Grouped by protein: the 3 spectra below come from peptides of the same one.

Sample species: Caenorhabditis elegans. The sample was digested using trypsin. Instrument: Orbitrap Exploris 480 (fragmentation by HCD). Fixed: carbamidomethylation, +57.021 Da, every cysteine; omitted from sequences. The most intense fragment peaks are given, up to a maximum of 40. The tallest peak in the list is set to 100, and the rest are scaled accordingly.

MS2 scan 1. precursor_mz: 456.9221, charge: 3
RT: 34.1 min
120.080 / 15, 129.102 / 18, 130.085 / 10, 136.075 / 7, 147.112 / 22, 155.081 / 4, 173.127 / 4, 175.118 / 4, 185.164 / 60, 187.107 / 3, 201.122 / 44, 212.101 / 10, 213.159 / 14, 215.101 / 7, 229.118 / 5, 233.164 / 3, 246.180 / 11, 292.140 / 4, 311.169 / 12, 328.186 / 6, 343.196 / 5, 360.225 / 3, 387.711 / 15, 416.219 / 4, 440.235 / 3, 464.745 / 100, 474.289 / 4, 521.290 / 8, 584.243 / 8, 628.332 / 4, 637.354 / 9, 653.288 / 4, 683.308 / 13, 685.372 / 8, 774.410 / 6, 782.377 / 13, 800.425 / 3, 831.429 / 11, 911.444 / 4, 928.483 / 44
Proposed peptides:
  IVDIPGHYEVVK | almost certain
Interpreted peaks:
- y1-H2O, 129.10
- y1-NH3, 130.09
- imm. Y, 136.08
- y1, 147.11
- internal-PG, 155.08
- y3(2+), 173.13
- a2, 185.16
- internal-VD-CO, 187.11
- internal-DI-CO, 201.12
- b2, 213.16
- internal-VD, 215.10
- internal-DI, 229.12
- y2, 246.18
- internal-PGH, 292.14
- b3, 328.19
- y6(2+), 387.71
- y7(2+), 416.22
- y8(2+), 464.75
- y4, 474.29
- y9(2+), 521.29
- internal-PGHYE, 584.24
- y11(2+), 628.33
- y5, 637.35
- internal-PGHYEV, 683.31
- y6, 774.41
- y7, 831.43
- y8, 928.48

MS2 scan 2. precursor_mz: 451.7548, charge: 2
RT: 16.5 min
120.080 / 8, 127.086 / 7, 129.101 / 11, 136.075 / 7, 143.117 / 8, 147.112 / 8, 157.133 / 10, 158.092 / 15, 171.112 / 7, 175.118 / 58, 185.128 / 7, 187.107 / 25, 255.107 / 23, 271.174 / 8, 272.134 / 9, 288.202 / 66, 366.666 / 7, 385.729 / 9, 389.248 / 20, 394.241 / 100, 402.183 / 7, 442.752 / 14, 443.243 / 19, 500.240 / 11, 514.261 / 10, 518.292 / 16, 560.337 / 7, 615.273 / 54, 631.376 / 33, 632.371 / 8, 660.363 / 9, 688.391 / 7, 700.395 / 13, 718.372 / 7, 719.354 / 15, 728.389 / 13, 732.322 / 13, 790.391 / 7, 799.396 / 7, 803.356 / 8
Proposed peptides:
  DRLETLR | almost certain
Interpreted peaks:
- y1-NH3, 158.09
- y1, 175.12
- b2-NH3, 255.11
- y2-NH3, 271.17
- b2, 272.13
- y2, 288.20
- y6-NH3(2+), 385.73
- y3, 389.25
- y6(2+), 394.24
- precursor-H2O(2+), 442.75
- precursor-NH3(2+), 443.24
- b4, 514.26
- y4, 518.29
- y5, 631.38
- a6, 700.40
- b6, 728.39

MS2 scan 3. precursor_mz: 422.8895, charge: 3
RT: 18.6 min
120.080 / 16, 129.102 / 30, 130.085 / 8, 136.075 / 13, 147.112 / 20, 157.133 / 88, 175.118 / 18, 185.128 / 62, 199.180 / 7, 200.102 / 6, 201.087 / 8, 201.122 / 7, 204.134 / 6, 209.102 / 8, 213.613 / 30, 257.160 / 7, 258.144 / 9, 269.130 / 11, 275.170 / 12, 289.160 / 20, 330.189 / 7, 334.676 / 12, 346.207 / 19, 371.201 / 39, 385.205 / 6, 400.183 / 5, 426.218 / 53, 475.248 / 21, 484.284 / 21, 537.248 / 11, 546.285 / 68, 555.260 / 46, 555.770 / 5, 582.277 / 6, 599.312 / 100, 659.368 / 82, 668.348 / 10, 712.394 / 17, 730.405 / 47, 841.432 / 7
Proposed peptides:
  RVDIDIEHNR | almost certain
Interpreted peaks:
- b2-NH3(2+), 120.08
- y1, 175.12
- y3(2+), 213.61
- y4-H2O(2+), 269.13
- y2, 289.16
- y5(2+), 334.68
- b3, 371.20
- y3, 426.22
- b4, 484.28
- y4-H2O, 537.25
- y4, 555.26
- b5, 599.31
- y5, 668.35
- b6, 712.39
- b7, 841.43

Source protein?
Structural maintenance of chromosomes protein 4 (smc-4, Q20060).